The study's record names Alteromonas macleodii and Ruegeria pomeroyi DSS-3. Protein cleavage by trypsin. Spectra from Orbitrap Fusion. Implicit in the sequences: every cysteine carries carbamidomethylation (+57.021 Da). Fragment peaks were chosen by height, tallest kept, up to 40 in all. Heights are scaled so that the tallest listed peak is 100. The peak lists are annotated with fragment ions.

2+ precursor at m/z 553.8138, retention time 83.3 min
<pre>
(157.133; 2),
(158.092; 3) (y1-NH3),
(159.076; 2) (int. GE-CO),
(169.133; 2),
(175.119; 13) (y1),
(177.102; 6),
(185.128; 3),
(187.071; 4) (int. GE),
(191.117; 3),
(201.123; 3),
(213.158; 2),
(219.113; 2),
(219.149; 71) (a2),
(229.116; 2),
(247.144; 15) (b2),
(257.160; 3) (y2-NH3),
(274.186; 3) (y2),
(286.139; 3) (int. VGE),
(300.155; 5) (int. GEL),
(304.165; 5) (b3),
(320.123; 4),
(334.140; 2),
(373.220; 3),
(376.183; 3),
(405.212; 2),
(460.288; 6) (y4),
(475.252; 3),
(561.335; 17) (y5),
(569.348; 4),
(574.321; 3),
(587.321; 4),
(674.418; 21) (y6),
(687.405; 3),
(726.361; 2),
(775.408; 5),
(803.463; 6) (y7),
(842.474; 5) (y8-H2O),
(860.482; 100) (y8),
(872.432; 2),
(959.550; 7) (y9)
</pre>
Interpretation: FVGELTSVVR (confident)
Modifications: none | Chemical formula: C50H83N13O15 | Precursor error: -0.1 ppm | Protein match: Transporter, Tim44 family (SPO3886, Q5LLN6) | Position in protein: 168-177 | Residues the ladder does not order: S7-V8